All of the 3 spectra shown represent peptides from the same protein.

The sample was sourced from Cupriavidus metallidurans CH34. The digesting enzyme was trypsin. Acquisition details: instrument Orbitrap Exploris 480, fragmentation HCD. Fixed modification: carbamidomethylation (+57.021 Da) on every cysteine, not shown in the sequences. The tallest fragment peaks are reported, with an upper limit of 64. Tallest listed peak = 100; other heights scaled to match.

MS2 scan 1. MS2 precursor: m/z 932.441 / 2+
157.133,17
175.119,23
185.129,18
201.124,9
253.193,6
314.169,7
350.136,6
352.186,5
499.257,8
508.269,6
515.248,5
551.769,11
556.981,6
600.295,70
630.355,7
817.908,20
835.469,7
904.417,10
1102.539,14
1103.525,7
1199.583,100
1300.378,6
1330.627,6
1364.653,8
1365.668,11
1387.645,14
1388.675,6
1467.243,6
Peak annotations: 1199.583 -> y12 | 600.295 -> y12++ | 175.119 -> y1 | 185.129 -> b2 | 157.133 -> a2 | 1102.539 -> y11 | 1387.645 -> y14 | 551.769 -> y11++ | 314.169 -> b3 | 630.355 -> y6 | 1330.627 -> y13 | 350.136 -> EYG internal
Best match: ALEYGMPPTGGCGIGIDR [99%]

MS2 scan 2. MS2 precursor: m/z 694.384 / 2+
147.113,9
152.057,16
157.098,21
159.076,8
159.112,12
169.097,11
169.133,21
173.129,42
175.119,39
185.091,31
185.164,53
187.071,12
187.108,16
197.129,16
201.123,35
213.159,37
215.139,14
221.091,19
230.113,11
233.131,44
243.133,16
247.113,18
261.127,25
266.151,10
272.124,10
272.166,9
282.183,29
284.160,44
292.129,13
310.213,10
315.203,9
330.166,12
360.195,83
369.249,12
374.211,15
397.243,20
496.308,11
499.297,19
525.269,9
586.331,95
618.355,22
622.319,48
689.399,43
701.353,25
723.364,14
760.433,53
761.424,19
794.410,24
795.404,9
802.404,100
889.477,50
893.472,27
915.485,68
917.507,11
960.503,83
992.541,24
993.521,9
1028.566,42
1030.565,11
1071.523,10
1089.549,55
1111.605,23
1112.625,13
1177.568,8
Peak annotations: 802.404 -> y7 | 586.331 -> y5 | 360.195 -> b3 | 915.485 -> y8 | 185.164 -> a2 | 889.477 -> b8 | 1028.566 -> y9 | 175.119 -> y1 | 213.159 -> b2 | 701.353 -> y6 | 1111.605 -> y10-CH4SO | 499.297 -> y4 | 374.211 -> M(+15.99)LL internal | 330.166 -> LTD internal
Best match: LVM(+15.99)LLTDSPNIR [99%]

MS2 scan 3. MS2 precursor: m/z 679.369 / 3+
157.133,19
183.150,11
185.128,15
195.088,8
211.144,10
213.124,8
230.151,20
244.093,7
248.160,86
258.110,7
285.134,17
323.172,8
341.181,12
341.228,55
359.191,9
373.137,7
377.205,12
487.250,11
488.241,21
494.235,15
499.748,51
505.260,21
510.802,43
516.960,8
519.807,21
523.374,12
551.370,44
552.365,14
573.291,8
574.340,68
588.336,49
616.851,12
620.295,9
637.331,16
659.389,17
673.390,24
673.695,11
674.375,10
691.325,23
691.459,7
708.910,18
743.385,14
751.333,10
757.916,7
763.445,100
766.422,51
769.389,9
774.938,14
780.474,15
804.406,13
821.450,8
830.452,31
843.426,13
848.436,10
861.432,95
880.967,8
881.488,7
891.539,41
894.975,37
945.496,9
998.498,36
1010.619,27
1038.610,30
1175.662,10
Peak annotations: 763.445 -> b7 | 861.432 -> y8 | 248.160 -> y2 | 341.228 -> b3 | 499.748 -> y9++ | 766.422 -> b14++ | 588.336 -> b10++ | 551.370 -> b5 | 510.802 -> b9-H2O++ | 891.539 -> b8 | 894.975 -> b16++ | 998.498 -> y9 | 830.452 -> b15++ | 1038.610 -> b9 | 1010.619 -> a9 | 673.390 -> b12++ | 691.325 -> y6 | 519.807 -> b9++ | 488.241 -> y4-NH3 | 505.260 -> y4 | 230.151 -> y2-H2O | 157.133 -> a2 | 708.910 -> b13++ | 285.134 -> FH internal | 637.331 -> y11++ | 185.128 -> b2 | 843.426 -> y8-H2O | 804.406 -> y7 | 341.181 -> PDK internal | 377.205 -> y3 | 523.374 -> a5 | 616.851 -> b11++ | 183.150 -> PL-CO internal | 673.695 -> precursor-NH3+++ | 487.250 -> y4-H2O | 848.436 -> y15++ | 1175.662 -> b10 | 211.144 -> PL internal | 945.496 -> b17++ | 620.295 -> y5 | 359.191 -> y3-H2O | 821.450 -> b15-H2O++ | 195.088 -> HG internal | 258.110 -> QE internal | 373.137 -> DQE internal | 244.093 -> DQ internal | 757.916 -> b14-NH3++
Best match: ALRPLPDKFHGLADQETK [99%]

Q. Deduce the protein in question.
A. Lysine--tRNA ligase (lysS, Q1LPK6).

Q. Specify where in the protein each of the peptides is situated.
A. ALRPLPDKFHGLADQETK (154-171), ALEYGMPPTGGCGIGIDR (474-491), LVMLLTDSPNIR (492-503).

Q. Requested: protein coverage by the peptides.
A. 9% coverage, from 48 of 515 residues.